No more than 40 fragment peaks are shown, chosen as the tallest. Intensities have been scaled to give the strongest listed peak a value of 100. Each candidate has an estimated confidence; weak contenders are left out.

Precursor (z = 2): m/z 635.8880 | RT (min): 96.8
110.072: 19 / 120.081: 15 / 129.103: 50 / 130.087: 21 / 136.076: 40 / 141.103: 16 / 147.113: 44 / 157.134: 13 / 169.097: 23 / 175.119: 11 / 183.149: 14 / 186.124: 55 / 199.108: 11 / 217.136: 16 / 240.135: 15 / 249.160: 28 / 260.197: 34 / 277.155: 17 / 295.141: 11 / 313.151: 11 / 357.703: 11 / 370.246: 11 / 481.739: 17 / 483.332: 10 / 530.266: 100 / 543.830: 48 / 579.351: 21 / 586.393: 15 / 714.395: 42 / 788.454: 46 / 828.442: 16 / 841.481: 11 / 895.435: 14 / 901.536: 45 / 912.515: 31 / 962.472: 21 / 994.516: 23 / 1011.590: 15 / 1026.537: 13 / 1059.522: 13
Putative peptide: LAK(cam)LSDGVAVLK
ID confidence: likely, 65%
Could also be: LAK(cam)LSDGVAVIK, unlikely, 25%
The sequence fits with Ile and with Leu.
Marked peaks for the first candidate:
  129.103 y_1-H2O+
  543.830 y_10++
  788.454 y_8+
  901.536 y_9+
  147.113 y_1+
  260.197 y_2+
  912.515 b_9+
  579.351 y_11++
  130.087 y_1-NH3+
  586.393 y_6+
  1011.590 b_10+
  157.134 a_2+
  841.481 b_8+
  370.246 b_3+
  483.332 b_4+

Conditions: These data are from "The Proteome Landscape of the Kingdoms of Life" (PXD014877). Conditions of this sample: organism: Gallus gallus; fraction: high-pH fraction 7. The sample was digested using trypsin. These are HCD spectra acquired on Q Exactive.